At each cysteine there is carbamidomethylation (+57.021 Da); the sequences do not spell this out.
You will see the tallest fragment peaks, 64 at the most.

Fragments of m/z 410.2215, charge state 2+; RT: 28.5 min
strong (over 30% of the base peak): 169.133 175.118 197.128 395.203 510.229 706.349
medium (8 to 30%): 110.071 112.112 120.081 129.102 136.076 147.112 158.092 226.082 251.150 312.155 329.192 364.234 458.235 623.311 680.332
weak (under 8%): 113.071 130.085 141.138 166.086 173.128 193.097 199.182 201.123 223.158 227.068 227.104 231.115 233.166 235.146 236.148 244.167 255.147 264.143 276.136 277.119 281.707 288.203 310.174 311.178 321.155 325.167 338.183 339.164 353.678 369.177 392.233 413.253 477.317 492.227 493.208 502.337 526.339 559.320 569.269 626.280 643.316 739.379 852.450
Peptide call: (+26)-LGLDGYR (confidence 0.75)
Ions assigned: a1 (112.112), Y immonium (136.076), y1-NH3 (158.092), a2 (169.133), y1 (175.118), b2 (197.128), y2-NH3 (321.155), y2 (338.183), y3 (395.203), y4-NH3 (493.208), y4 (510.229), y5 (623.311), y6 (680.332)

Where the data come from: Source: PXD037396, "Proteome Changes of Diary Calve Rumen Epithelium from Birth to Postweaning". Sample: Bos taurus. The proteins underwent trypsin digestion. Recorded with HCD fragmentation (instrument: Q Exactive HF).